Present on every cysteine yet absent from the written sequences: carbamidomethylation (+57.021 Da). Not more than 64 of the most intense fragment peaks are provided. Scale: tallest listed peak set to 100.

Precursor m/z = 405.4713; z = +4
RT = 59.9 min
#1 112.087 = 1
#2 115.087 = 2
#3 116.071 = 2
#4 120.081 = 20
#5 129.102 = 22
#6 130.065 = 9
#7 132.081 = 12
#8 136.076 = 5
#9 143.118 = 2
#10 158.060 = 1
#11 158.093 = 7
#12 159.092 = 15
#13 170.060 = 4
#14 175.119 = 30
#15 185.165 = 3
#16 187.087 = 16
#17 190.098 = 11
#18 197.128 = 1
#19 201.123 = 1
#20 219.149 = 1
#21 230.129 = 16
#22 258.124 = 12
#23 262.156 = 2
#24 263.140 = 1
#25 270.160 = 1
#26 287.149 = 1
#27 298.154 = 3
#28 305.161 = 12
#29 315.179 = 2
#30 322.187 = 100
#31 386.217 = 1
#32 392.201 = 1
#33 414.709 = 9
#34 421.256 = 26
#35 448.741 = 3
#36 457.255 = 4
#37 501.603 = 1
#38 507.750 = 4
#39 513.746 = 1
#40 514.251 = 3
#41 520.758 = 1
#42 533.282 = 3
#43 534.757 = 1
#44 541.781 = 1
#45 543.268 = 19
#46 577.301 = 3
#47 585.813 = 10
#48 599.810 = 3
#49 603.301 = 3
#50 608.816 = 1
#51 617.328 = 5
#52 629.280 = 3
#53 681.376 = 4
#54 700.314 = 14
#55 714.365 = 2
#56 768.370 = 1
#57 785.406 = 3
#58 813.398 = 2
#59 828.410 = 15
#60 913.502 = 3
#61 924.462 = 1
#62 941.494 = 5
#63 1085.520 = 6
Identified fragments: 112.09 immonium R-NH3, 120.08 immonium F, 158.09 y1-NH3, 159.09 immonium W, 175.12 y1, 230.13 a2, 258.12 b2, 305.16 y2-NH3, 315.18 WK internal, 322.19 y2, 386.22 b3, 421.26 y3, 457.26 b4, 514.25 RWGN internal, 534.76 b9-NH3++, 543.27 b9++, 599.81 b10++, 608.82 y10-NH3++, 617.33 y10++, 681.38 y11++, 714.37 b12-NH3++, 1085.52 b9
Likeliest peptide: AWKADRWGNLVFR
Conf.: 99%
Next best: -
Precursor mass error: +2.0 ppm; Intensity explained: 60%; Species: Myxococcus xanthus; Observed mass: 1617.856 Da

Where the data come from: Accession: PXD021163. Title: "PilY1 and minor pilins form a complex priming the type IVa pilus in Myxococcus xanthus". The analysed material came from Myxococcus xanthus DK 1622. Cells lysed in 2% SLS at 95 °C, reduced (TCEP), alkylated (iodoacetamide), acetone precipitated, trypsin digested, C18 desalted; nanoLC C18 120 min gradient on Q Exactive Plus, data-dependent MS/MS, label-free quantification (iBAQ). Recorded for this sample: strain: DK1622 derivative. The enzyme used for digestion was trypsin.